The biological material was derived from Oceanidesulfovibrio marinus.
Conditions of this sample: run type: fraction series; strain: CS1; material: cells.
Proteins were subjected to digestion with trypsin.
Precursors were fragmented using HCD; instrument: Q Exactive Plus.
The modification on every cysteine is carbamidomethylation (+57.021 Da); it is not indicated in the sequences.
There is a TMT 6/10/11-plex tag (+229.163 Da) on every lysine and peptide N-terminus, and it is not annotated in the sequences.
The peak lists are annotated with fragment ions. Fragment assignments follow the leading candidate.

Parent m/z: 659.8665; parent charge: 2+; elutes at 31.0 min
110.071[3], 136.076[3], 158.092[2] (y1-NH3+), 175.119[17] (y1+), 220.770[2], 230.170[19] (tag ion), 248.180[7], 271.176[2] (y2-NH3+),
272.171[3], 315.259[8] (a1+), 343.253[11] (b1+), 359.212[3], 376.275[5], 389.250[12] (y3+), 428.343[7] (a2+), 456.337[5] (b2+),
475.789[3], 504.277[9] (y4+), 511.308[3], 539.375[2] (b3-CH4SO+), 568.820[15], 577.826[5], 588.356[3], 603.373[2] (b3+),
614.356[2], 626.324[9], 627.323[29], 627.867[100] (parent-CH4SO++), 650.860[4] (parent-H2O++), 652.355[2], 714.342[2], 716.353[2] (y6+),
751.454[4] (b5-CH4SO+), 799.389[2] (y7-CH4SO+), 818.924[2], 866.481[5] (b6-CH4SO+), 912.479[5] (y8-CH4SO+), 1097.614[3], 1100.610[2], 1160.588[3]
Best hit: IIM(ox)PDDTIR
Probability correct: 0.99
Modified residues: oxidation on M3
Chemical formula: C54[13C]4H100N13[15N]O18S
Theoretical neutral mass: 1317.7165 Da
Precursor mass error: +1.5 ppm
Bonds covered: 6 of 8
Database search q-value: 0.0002
Observed mass: 1317.718 Da
Residues the ladder does not order: P4-D5, T7-I8